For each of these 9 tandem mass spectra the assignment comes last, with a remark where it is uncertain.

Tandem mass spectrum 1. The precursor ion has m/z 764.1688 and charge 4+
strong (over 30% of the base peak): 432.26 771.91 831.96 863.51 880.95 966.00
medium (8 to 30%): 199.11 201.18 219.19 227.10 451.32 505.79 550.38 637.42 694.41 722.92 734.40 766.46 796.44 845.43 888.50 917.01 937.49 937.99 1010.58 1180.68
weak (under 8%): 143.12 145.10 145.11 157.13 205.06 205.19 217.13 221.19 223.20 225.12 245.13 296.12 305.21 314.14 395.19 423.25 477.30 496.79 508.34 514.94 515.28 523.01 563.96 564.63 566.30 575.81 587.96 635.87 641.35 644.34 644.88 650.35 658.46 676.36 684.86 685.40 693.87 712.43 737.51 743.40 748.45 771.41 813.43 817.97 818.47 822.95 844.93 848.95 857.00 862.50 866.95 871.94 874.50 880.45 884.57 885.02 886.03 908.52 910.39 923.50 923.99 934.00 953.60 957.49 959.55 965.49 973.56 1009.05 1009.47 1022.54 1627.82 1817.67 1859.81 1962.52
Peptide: (itraq8)-K(itraq8)FS(ph)FTSVGM(ox)AIGIFPESVK(itraq8) [strong, 90%]
Elemental formula: C117[13C]21H222N30[15N]3O39PS; Calculated mass: 3052.6477 Da; Precursor mass error: -0.5 ppm; Share of listed intensity explained: 76%
Peaks accounted for:
- y1, 451.32
- y2, 550.38
- y3, 637.42
- y4, 766.46
- y5, 863.51
- y5++, 432.26
- y6, 1010.58
- y6++, 505.79
- y8, 1180.68
- b1, 737.51
- b2, 884.57
- b5++, 650.35
- b6++, 693.87
- b7++, 743.40
- b8++, 771.91
- b9++, 845.43
- b10++, 880.95
- b11++, 937.49
- b12++, 966.00
- b13++, 1022.54
- y4-H2O, 748.45
- y5-H2O++, 423.25
- y6-H2O++, 496.79
- b3-H3PO4, 953.60
- b3-H3PO4++, 477.30
- b6-H3PO4++, 644.88
- b6-H2O++, 684.86
- b7-H3PO4++, 694.41
- b7-H2O++, 734.40
- b8-H3PO4++, 722.92
- b9-H3PO4++, 796.44
- b10-H3PO4++, 831.96
- b10-H2O++, 871.94
- b11-H3PO4++, 888.50
- b12-H3PO4++, 917.01
- b12-NH3++, 957.49
- b13-H3PO4++, 973.56
- int. PE-CO, 199.11
- int. GM(ox), 205.06
- int. FP-CO, 217.13
- int. PE, 227.10
- int. FP, 245.13
- int. PES-H2O, 296.12
- int. PES, 314.14
- tag ion, 305.21
- b11++ isotope, 937.99

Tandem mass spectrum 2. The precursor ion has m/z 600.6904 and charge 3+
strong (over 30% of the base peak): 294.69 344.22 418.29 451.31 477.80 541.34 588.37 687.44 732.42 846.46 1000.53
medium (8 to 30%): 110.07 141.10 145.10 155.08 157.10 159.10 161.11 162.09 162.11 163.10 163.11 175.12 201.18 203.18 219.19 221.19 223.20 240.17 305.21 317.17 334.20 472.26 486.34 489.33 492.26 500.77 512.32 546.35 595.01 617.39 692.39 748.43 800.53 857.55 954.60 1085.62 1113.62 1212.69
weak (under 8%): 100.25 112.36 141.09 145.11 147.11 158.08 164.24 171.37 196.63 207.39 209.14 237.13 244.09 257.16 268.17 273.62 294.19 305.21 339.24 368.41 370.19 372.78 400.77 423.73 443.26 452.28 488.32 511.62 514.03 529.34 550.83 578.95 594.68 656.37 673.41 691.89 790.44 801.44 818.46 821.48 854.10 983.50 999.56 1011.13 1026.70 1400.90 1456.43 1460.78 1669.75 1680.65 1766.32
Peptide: (itraq8)-LAGADNPGIVHK(itraq8) [very strong, 99%]
Elemental formula: C66[13C]14H134N22[15N]2O22; Calculated mass: 1799.0515 Da; Precursor mass error: -1.2 ppm; Share of listed intensity explained: 60%
Peaks accounted for:
- y1, 451.31
- y2, 588.37
- y2++, 294.69
- y3, 687.44
- y3++, 344.22
- y4, 800.53
- y4++, 400.77
- y5, 857.55
- y6, 954.60
- y6++, 477.80
- y10++, 656.37
- y11++, 691.89
- b1, 418.29
- b2, 489.33
- b3, 546.35
- b4, 617.39
- b5, 732.42
- b6, 846.46
- b8, 1000.53
- b9, 1113.62
- b10, 1212.69
- b8-NH3, 983.50
- a6, 818.46
- a9, 1085.62
- parent-H2O+++, 594.68
- parent-NH3+++, 595.01
- int. PG, 155.08
- int. VH-CO, 209.14
- int. VH, 237.13
- int. GAD, 244.09
- int. PGI, 268.17
- H immonium, 110.07
- tag ion, 305.21

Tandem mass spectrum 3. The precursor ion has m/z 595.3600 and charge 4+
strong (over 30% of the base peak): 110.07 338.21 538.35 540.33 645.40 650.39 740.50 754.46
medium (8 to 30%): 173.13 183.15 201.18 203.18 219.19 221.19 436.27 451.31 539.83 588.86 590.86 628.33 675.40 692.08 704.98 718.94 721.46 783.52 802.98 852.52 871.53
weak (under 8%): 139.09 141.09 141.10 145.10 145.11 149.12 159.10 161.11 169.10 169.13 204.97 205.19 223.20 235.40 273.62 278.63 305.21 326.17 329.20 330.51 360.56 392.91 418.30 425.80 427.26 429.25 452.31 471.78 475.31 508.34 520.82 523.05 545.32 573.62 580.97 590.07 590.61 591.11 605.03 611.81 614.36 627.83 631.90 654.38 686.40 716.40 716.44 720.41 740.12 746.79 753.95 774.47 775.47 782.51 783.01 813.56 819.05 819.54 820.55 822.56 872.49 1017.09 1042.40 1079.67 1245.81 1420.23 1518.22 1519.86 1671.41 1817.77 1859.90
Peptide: (itraq8)-IK(itraq8)NDPLFAPVHSK(itraq8) [very strong, 99%]
Elemental formula: C89[13C]21H180N27[15N]3O27; Calculated mass: 2377.4250 Da; Precursor mass error: -5.9 ppm; Share of listed intensity explained: 58%
Peaks accounted for:
- y1, 451.31
- y2, 538.35
- y3, 675.40
- y3++, 338.21
- y4, 774.47
- y5, 871.53
- y5++, 436.27
- y6++, 471.78
- y7++, 545.32
- y9++, 650.39
- y12+++, 654.38
- b1, 418.30
- b2++, 425.80
- b4++, 540.33
- b5++, 588.86
- b6++, 645.40
- b7++, 718.94
- b8++, 754.46
- b9++, 802.98
- b10++, 852.52
- b11+++, 614.36
- y3-H2O++, 329.20
- y5-H2O++, 427.26
- parent-H2O++++, 590.86
- parent-NH3++++, 591.11
- int. AP-CO, 141.10
- int. AP, 169.10
- int. DPL, 326.17
- int. PLFA, 429.25
- H immonium, 110.07
- tag ion, 305.21
- y1 isotope, 452.31

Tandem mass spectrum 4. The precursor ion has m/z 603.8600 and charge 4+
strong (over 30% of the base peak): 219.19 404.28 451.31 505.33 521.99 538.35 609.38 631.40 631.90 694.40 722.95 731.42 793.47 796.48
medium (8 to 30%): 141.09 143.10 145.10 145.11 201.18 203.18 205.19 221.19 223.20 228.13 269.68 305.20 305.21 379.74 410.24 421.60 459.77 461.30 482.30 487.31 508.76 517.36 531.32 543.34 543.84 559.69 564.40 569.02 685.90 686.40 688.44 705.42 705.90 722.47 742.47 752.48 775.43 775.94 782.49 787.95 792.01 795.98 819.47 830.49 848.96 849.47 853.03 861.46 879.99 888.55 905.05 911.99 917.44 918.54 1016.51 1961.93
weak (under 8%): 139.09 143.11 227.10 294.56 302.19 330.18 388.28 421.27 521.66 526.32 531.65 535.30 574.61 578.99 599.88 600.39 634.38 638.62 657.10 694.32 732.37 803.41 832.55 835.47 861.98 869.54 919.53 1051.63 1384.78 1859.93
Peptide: (itraq8)-VTPEVK(itraq8)LS(ph)FLASK(itraq8) as its M+1 isotope [very strong, 99%]
Elemental formula: C87[13C]21H184N24[15N]3O31P; Calculated mass: 2410.4005 Da; Share of listed intensity explained: 41%
Peaks accounted for:
- y1, 451.31
- y2, 538.35
- y2++, 269.68
- y3, 609.38
- y4, 722.47
- y5, 869.54
- b1, 404.28
- b2, 505.33
- b4, 731.42
- b5, 830.49
- b6++, 631.90
- b7++, 688.44
- y7-H3PO4, 1051.63
- y7-H3PO4++, 526.32
- y8-H3PO4++, 742.47
- y9-H3PO4++, 792.01
- y11-H3PO4++, 905.05
- b2-H2O, 487.31
- b8-H3PO4++, 722.95
- b9-H3PO4++, 796.48
- b10-H3PO4++, 853.03
- b11-H3PO4++, 888.55
- int. PE, 227.10
- tag ion, 305.21

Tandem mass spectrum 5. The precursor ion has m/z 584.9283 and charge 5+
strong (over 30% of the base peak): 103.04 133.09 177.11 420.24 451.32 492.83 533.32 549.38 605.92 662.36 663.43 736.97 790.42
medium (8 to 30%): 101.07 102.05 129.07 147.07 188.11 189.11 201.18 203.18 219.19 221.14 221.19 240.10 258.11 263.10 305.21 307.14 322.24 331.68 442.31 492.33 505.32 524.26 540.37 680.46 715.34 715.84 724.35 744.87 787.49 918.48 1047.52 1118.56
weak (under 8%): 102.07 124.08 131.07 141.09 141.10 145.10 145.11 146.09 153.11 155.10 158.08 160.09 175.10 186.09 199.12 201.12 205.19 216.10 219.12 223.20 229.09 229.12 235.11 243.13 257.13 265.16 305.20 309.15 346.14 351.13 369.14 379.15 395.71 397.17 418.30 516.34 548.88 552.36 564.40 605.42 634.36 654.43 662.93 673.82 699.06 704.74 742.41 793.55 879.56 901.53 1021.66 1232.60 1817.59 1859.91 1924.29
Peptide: (itraq8)-DLEQQEANNTFDLLTK(itraq8)K(itraq8) as its M+1 isotope [very strong, 99%]
Elemental formula: C107[13C]21H211N32[15N]3O41; Calculated mass: 2918.6117 Da; Share of listed intensity explained: 59%
Peaks accounted for:
- y1, 451.32
- y2++, 442.31
- y3++, 492.83
- y4++, 549.38
- y5++, 605.92
- y6++, 663.43
- y7++, 736.97
- y8++, 787.49
- y10++, 901.53
- b1, 420.24
- b2, 533.32
- b3, 662.36
- b4, 790.42
- b5, 918.48
- b6, 1047.52
- b7, 1118.56
- b8, 1232.60
- y4-H2O++, 540.37
- y6-H2O++, 654.43
- a2, 505.32
- a3, 634.36
- int. AN, 186.09
- int. DL-CO, 201.12
- int. NT, 216.10
- int. NN, 229.09
- int. DL, 229.12
- int. FD-CO, 235.11
- int. EQ-H2O, 240.10
- int. LE, 243.13
- int. QQ, 257.13
- int. EQ, 258.11
- int. FD, 263.10
- Q immonium, 101.07
- E immonium, 102.05
- tag ion, 305.21

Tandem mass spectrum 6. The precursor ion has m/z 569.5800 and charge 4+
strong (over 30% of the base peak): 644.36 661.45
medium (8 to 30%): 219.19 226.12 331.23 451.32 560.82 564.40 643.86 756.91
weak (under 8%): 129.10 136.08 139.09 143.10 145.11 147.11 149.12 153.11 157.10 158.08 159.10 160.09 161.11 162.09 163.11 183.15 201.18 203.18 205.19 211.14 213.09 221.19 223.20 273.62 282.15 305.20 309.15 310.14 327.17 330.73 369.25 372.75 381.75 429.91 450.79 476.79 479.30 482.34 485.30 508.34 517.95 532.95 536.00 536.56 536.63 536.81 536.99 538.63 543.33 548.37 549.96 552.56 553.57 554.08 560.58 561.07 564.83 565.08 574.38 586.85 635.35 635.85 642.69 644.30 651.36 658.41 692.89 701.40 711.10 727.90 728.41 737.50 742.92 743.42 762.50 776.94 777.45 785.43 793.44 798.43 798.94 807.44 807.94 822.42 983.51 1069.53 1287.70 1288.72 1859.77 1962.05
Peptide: (itraq8)-K(itraq8)YGQSDPQTPLK(itraq8) as its M+1 isotope [strong, 90%]; (itraq8)-K(itraq8)YGQSDPQ(deam)TPLK(itraq8) [very weak, 10%]
The 1 Da shift has two readings: isotope or deamidation.
Elemental formula: C81[13C]21H168N25[15N]3O29; Calculated mass: 2273.3148 Da; Share of listed intensity explained: 64%
Peaks accounted for for the first candidate:
- y1, 451.32
- y2, 564.40
- y3, 661.45
- y3++, 331.23
- y4, 762.50
- y4++, 381.75
- b1, 737.50
- b1++, 369.25
- b2++, 450.79
- b3++, 479.30
- b4++, 543.33
- b5++, 586.85
- b6, 1287.70
- b6++, 644.36
- b7++, 692.89
- b8++, 756.91
- b9++, 807.44
- y4-H2O++, 372.75
- y6-H2O++, 485.30
- b6-H2O++, 635.35
- b9-H2O++, 798.43
- parent-H2O++++, 564.83
- parent-NH3++++, 565.08
- int. PL-CO, 183.15
- int. PL, 211.14
- int. DP, 213.09
- int. PQ, 226.12
- int. PQT-H2O, 309.15
- int. PQT, 327.17
- Y immonium, 136.08
- b6-H2O++ isotope, 635.85
- b9-H2O++ isotope, 798.94
- b9++ isotope, 807.94
- b6 isotope, 1288.72

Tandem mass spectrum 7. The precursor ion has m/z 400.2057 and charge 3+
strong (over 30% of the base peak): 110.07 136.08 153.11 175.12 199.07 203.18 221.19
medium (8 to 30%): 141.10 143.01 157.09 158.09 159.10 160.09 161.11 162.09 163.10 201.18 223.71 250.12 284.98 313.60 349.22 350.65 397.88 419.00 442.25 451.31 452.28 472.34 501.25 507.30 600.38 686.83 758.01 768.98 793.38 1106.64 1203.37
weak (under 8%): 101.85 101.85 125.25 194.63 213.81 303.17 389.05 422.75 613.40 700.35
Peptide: none found

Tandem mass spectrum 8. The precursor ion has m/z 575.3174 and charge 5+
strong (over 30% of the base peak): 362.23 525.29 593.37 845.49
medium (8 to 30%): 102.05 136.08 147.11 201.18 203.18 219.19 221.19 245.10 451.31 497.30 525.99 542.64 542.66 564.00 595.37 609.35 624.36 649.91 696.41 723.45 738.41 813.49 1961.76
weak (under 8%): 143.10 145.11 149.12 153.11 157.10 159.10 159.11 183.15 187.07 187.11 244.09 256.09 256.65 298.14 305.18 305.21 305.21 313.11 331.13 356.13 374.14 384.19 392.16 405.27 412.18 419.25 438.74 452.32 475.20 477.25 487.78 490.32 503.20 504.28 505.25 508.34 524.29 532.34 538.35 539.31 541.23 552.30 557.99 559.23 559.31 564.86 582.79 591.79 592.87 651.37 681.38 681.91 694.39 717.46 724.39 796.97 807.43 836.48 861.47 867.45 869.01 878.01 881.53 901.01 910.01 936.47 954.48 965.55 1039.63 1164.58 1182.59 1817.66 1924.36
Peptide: (itraq8)-GYVGGESVEPM(ox)FIGK(itraq8)TGSK(itraq8) as its M+1 isotope [strong, 95%]; (itraq8)-GYVGGESVEP(ox)MFIGK(itraq8)TGSK(itraq8) as its M+1 isotope [very weak, 5%]
Same sequence; the site is what is uncertain.
Elemental formula: C107[13C]21H207N30[15N]3O38S; Calculated mass: 2870.5616 Da; Share of listed intensity explained: 65%
Peaks accounted for for the first candidate:
- y1, 451.31
- y2, 538.35
- y3, 595.37
- y4, 696.41
- y5++, 564.86
- y6++, 593.37
- y7++, 649.91
- y8++, 723.45
- y9++, 796.97
- y10++, 845.49
- y10+++, 564.00
- y11++, 910.01
- b1, 362.23
- b2, 525.29
- b3, 624.36
- b4, 681.38
- b5, 738.41
- b6, 867.45
- b7, 954.48
- b9, 1182.59
- y10-CH4SO++, 813.49
- y10-H2O++, 836.48
- y11-CH4SO++, 878.01
- y11-H2O++, 901.01
- b7-H2O, 936.47
- b9-H2O, 1164.58
- a2, 497.30
- int. VG, 157.10
- int. SV-CO, 159.11
- int. GE, 187.07
- int. SV, 187.11
- int. GGE, 244.09
- int. PM(ox), 245.10
- int. GGES, 331.13
- int. EPM(ox)-H2O, 356.13
- int. EPM(ox), 374.14
- int. PM(ox)F, 392.16
- int. GK(itraq8), 490.32
- E immonium, 102.05
- Y immonium, 136.08
- tag ion, 305.21
- y1 isotope, 452.32

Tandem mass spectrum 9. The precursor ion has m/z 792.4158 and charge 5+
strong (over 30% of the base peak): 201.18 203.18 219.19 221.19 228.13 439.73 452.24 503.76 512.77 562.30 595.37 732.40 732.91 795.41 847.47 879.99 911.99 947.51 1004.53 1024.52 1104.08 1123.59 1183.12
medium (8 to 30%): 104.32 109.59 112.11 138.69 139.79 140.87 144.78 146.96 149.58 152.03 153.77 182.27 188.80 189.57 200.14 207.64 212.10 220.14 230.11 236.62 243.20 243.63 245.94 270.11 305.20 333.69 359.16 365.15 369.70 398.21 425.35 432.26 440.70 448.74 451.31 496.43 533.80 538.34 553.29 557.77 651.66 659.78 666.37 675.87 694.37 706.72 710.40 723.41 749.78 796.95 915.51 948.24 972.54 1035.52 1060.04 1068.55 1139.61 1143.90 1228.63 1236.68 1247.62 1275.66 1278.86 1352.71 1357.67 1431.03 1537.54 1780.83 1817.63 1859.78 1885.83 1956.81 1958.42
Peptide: (itraq8)-M(ox)TLETQVINLESAAQNAETFK(itraq8)AM(ox)EAGSK(itraq8) as its M+1 isotope [strong, 95%]
Elemental formula: C148[13C]21H282N43[15N]3O57S2; Calculated mass: 3956.0639 Da; Share of listed intensity explained: 42%
Peaks accounted for:
- y1, 451.31
- y2, 538.34
- y3, 595.37
- y8++, 723.41
- y9++, 796.95
- y10++, 847.47
- y11++, 911.99
- y12++, 947.51
- y13++, 1004.53
- y14++, 1068.55
- y15++, 1104.08
- y16++, 1139.61
- y17++, 1183.12
- y18++, 1247.62
- b1, 452.24
- b2, 553.29
- b3, 666.37
- b4, 795.41
- b6, 1024.52
- b7, 1123.59
- b8, 1236.68
- y11-CH4SO++, 879.99
- y12-CH4SO++, 915.51
- y13-CH4SO++, 972.54
- y14-NH3++, 1060.04
- y20-NH3++, 1352.71
- int. SAA-H2O, 212.10
- int. SAA, 230.11
- int. ETQ, 359.16

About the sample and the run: Source species: Phaeodactylum tricornutum. Trypsin digestion, iTRAQ 8-plex labelling, fractionation, IMAC phosphopeptide enrichment for phospho runs, LC-MS/MS on LTQ Orbitrap Velos or Velos Pro. For these measurements the instrument was LTQ Orbitrap Velos.